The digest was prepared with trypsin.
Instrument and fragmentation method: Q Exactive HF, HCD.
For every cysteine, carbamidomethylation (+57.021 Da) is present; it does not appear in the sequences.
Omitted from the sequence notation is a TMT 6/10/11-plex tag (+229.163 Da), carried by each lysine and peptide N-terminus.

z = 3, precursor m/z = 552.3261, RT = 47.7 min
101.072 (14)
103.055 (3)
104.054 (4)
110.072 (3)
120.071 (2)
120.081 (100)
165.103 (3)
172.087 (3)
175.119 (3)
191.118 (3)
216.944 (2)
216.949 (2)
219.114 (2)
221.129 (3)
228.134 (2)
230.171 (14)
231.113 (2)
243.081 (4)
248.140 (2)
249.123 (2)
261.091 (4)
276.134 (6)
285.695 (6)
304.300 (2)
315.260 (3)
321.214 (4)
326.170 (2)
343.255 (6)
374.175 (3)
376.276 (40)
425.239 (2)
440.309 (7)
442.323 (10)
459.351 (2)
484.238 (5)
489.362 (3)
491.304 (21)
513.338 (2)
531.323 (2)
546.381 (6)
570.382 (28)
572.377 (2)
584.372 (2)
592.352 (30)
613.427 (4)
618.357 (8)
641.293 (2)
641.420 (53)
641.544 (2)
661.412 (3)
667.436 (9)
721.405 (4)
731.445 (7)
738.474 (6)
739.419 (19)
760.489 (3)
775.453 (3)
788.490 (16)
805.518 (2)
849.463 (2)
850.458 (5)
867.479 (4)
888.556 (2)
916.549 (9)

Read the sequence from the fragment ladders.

For precursor m/z 552.3261 and charge 3+: neutral mass 1653.956 Da.

With water plus a proton (19.018) as the starting point, the y ladder from the C-terminus reads:
y1 376.276: +357.258 = K(+229.16)
y2 491.304: +115.028 = D
y3 592.352: +101.048 = T
y4 739.419: +147.067 = F
y5 867.479: +128.060 = Q
Subtract the last y ion from the whole peptide (MH+): 787.48 = unidentified residues

The b ions, taken from the N-terminus, build up from a proton (1.007):
b1 343.255: +342.248 = L/I with the terminal +229.16
b2 442.323: +99.068 = V
b3 570.382: +128.059 = Q
b4 641.420: +71.038 = A
b5 788.490: +147.070 = F
b6 916.549: +128.059 = Q

The peptide assignment is LVQAFQFTDK, for which the calculated mass is 1653.950 Da. Note that the steps do not separate L from I.

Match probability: 99%
Peak labels: immonium Q (101.07), immonium F (120.08), int AF-CO (191.12), int AF (219.11), int FT-CO (221.13), int VQ (228.13), tag ion (230.17), int FT-H2O (231.11), int FQ-CO (248.14), int FT (249.12), int FQ (276.13), a1 (315.26), b1 (343.26), y1 (376.28), y5-H2O++ (425.24), b2 (442.32), y2 (491.30), b3 (570.38), y3 (592.35), a4 (613.43), b4 (641.42), y4-H2O (721.41), y4 (739.42), a5 (760.49), b5 (788.49), y5-H2O (849.46), y5-NH3 (850.46), y5 (867.48), a6 (888.56), b6 (916.55)